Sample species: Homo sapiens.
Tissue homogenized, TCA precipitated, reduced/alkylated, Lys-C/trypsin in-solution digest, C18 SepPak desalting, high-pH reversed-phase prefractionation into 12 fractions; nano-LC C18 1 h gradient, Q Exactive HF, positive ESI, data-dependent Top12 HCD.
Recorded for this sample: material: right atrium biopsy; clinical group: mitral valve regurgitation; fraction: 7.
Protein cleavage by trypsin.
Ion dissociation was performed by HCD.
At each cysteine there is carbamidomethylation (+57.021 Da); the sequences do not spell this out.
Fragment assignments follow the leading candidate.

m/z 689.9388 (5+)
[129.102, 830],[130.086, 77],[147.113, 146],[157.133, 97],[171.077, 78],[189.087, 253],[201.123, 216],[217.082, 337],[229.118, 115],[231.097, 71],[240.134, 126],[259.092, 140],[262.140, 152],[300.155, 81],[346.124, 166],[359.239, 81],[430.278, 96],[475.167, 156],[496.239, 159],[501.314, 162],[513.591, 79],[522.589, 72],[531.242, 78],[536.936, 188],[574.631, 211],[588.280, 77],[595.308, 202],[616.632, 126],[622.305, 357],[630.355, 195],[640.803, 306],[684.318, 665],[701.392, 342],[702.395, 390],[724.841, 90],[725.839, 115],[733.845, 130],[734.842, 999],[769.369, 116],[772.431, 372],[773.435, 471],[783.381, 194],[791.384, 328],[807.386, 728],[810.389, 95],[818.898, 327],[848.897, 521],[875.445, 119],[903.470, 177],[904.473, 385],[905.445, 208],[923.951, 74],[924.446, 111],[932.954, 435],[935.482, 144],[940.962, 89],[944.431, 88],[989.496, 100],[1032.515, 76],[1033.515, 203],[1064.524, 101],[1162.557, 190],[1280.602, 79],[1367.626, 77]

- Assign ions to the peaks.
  {"y1 +K": 147.113, "y2 +D": 262.140, "y4 +SF": 496.239, "y5 +V": 595.308, "y7 +PD": 807.386, "y8 +K": 935.482, "y9 +E": 1064.524, "y11 +SE": 1280.602, "y11(2+)": 640.803, "y12 +S": 1367.626, "y12(2+)": 684.318, "y13(2+) +T": 734.842, "y14(2+) +I": 791.384, "y15(2+) +D": 848.897, "y16(2+) +L": 905.445, "y17(2+) +A": 940.962, "b5": 531.242, "b9": 944.431, "b13(2+)": 733.845, "b14(2+) +V": 783.381, "b14(3+)": 522.589, "b15(2+) +A": 818.898, "b16(2+) +L": 875.445, "b17(2+) +D": 932.954, "b17(3+)": 622.305, "b18(2+) +I": 989.496, "y1-H2O": 129.102, "y1-NH3": 130.086, "y10-H2O(2+)": 588.280, "y13-H2O(2+)": 725.839, "b13-H2O(2+)": 724.841, "b15-NH3(2+)": 810.389, "b17-H2O(2+)": 923.951, "b17-NH3(2+)": 924.446, "int TS-H2O": 171.077, "int TS": 189.087, "int DL-CO": 201.123, "int DL": 229.118, "int TE": 231.097, "int EE": 259.092, "int EVA": 300.155}

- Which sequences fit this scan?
  KTEGDLQGDHQKEVALDITSSEEKPDVSFDK 0.99
Likely co-fragmented peptide: SEEEMAAEAAALR, charge 2, m/z 689.32; its peaks: b2 217.082, b3 346.124, y3 359.239, y4 430.278, b4 475.167, y5 501.314, y6 630.355, y7 701.392, y8 772.431, y9 903.470, y10 1032.515